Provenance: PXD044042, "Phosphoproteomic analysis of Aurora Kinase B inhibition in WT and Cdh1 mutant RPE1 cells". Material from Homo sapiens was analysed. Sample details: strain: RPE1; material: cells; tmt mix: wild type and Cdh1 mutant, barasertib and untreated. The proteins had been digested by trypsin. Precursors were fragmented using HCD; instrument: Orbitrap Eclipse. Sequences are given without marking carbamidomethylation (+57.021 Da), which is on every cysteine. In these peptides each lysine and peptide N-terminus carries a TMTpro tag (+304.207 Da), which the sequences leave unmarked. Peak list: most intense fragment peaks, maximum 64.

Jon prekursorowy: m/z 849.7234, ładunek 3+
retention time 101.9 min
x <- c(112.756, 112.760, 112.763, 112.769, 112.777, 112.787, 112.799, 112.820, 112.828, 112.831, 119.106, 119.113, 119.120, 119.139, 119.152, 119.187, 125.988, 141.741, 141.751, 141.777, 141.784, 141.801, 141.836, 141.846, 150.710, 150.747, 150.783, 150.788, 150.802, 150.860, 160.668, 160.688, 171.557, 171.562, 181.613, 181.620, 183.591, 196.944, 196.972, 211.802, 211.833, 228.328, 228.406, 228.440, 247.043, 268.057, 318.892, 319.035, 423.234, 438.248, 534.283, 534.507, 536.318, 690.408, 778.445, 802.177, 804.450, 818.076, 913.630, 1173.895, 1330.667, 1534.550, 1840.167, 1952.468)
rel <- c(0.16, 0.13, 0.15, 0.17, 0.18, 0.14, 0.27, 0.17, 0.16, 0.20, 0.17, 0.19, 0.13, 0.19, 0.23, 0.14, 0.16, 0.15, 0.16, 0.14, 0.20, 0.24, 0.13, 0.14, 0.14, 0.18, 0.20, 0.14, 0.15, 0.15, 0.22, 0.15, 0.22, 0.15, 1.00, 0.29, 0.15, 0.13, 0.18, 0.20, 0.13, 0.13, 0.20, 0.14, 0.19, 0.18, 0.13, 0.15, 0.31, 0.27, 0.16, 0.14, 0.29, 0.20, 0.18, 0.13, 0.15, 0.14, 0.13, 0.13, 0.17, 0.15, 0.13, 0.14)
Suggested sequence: LSGQNAM(ox)GS(ph)QDS(ph)LLEITFR - probable, 90%
Molecular formula: C95[13C]7H170N26[15N]2O41P2S | Error: +1.3 ppm | Intensity explained: 10% | Cleavages seen: 5 of 18 | Source protein: Carboxyl-terminal PDZ ligand of neuronal nitric oxide synthase protein (NOS1AP, O75052) | Protein positions: 363-381 | Protein's organism: Homo sapiens | Measured neutral mass: 2546.148 Da
Assigned peaks: y3 at 423.234, y4 at 536.318, y6 at 778.445, b4 at 690.408, b5 at 804.450